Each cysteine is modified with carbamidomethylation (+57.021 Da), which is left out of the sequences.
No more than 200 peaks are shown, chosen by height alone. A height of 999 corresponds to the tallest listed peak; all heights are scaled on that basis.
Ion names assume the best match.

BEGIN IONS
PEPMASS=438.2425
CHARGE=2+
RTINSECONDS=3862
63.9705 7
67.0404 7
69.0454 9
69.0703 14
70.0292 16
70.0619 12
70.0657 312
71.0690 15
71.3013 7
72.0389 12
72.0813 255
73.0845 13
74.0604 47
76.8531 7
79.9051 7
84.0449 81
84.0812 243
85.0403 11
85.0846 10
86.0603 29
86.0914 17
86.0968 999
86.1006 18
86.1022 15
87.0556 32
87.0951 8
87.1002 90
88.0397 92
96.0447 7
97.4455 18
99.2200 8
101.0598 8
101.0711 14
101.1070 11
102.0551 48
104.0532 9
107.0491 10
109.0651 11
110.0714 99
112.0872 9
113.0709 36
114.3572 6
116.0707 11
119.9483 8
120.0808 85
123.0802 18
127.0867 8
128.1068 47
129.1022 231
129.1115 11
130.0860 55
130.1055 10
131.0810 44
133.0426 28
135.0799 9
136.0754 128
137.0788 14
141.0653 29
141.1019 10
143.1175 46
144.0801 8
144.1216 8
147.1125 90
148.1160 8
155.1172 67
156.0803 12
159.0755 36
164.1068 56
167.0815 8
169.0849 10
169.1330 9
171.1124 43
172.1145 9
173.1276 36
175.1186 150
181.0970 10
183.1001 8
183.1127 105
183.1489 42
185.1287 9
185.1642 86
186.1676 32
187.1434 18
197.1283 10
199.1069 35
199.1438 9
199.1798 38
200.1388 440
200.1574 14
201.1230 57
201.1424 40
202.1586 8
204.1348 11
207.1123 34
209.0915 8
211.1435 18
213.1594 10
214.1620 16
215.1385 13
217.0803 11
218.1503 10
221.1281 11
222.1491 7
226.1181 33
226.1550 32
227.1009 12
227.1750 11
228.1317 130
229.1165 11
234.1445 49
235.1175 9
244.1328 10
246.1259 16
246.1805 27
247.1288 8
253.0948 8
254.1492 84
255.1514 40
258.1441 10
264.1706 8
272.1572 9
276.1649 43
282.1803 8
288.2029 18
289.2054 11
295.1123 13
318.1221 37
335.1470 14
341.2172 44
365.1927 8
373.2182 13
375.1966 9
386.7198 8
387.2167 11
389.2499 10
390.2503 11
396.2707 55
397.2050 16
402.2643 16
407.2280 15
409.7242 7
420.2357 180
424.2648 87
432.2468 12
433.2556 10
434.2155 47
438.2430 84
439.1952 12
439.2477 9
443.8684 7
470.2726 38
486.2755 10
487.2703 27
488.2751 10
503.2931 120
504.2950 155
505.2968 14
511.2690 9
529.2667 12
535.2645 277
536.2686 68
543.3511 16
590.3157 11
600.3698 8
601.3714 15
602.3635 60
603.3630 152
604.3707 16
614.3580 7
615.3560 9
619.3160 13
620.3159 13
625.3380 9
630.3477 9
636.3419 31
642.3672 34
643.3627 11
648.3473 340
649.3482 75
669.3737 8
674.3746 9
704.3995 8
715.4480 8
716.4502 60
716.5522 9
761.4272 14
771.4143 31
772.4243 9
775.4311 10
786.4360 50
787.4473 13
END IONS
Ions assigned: y1 at 175.12 | y2 at 335.15 | y3 at 434.22 | y4 at 535.26 | y5 at 648.35 | y6 at 761.43 | b2 at 228.13 | b3 at 341.22 | y2-NH3 at 318.12 | y5-H2O at 630.35 | a1 at 87.06 | a2 at 200.14 | parent++ at 438.24 | imm. V at 72.08 | imm. T at 74.06 | imm. L/I at 86.10 | imm. R-NH3 at 112.09 | imm. R at 129.11 | imm. C(cam) at 133.04 | imm. V M+1 at 73.08 | a2 M+1 at 201.14 | y4 M+1 at 536.27 | y5 M+1 at 649.35
Interpretation: NLITVCR
Confidence: 99%
Other candidates: none
Calculated monoisotopic mass: 874.4695 Da | Precursor error: +1.1 ppm | Bonds covered: 6 of 6 | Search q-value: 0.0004 | Neutral mass: 874.470 Da | Order not fixed by the main ion series: none

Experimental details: Sample source (organism): Mus musculus. Sample conditions: material: whole brain lysate immunoprecipitate; treatment: control IgG IP; extract: gel plug in-gel tryptic digest. Proteolysis was carried out with trypsin. For these measurements the instrument was Q Exactive Plus and fragmentation was done by HCD.